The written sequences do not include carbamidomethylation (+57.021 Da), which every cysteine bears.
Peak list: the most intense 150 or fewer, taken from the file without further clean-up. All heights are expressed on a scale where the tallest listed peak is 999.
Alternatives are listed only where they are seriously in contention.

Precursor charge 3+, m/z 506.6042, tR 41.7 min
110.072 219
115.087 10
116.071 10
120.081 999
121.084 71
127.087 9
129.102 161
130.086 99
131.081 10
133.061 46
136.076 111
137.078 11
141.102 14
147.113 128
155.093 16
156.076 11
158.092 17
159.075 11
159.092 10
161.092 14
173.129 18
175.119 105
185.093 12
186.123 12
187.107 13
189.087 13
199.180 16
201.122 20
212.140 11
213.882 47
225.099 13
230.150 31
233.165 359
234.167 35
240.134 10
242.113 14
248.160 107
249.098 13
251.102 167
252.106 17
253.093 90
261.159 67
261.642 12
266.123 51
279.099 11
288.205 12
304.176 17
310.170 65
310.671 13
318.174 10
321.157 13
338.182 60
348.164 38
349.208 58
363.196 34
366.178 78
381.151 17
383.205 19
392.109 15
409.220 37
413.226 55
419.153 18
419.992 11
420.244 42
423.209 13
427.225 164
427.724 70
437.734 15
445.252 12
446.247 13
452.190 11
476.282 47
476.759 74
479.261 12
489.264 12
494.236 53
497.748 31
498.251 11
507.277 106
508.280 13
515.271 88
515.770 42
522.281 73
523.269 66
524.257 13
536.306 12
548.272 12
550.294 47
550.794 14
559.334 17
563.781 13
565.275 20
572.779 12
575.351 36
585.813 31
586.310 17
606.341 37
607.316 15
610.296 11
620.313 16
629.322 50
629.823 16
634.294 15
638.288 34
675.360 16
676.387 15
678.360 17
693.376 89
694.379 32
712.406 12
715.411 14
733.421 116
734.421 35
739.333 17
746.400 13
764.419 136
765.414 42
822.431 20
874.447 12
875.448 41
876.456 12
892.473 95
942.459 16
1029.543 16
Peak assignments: y1+ +K 147.113, y2+ +T 248.160, y3+ +T 349.208, y4+ +A 420.244, y6+ +VS 606.341, y7+ +S 693.376, y8+ +A 764.419, y9+ +Q 892.473, y10+ +H 1029.543, y10++ 515.271, y11++ +D 572.779, y12++ +L 629.322, b2+ +FL 261.159, b4+ +LD 489.264, y1-H2O+ 129.102, y1-NH3+ 130.086, y2-H2O+ 230.150, y2-NH3++ 116.071, y7-H2O+ 675.360, y7-H2O++ 338.182, y8-H2O+ 746.400, y9-H2O+ 874.447, y9-NH3+ 875.448, y9-H2O++ 437.734, y11-H2O++ 563.781, y12-H2O++ 620.313, b9-NH3++ 497.748, a2+ 233.165, internal AS-CO 131.081, internal AS 159.075, internal SV 187.107, internal DH-CO 225.099, internal DH 253.093, internal HQ 266.123, internal LDH 366.178, internal DHQ 381.151, internal DHQA 452.190, internal LLDH 479.261, internal LDHQ 494.236, Imm-H 110.072, Imm-F 120.081, Imm-F 13C 121.084, a2+ 13C 234.167, b9-NH3++ 13C 498.251, y10++ 13C 515.770, y12++ 13C 629.823, y7+ 13C 694.379, y9-NH3+ 13C 876.456
Peptide candidates:
#1 FLLDHQASVSATTK 0.99
Modified residues: none
Calculated mass: 1516.7886 Da
Precursor mass error: +1.5 ppm
Explained intensity: 60%
Bond coverage: 11 of 13
Species: Dreissena polymorpha
Measured neutral mass: 1516.791 Da
Order not fixed by the main ion series: F1-L2, V9-S10

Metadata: Organism of origin: Dreissena polymorpha. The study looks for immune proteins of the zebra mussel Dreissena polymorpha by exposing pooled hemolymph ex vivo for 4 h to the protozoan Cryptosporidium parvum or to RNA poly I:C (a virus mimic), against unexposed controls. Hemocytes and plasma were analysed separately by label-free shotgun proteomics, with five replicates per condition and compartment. Protease for the digest: trypsin. Data were collected on Q Exactive HF.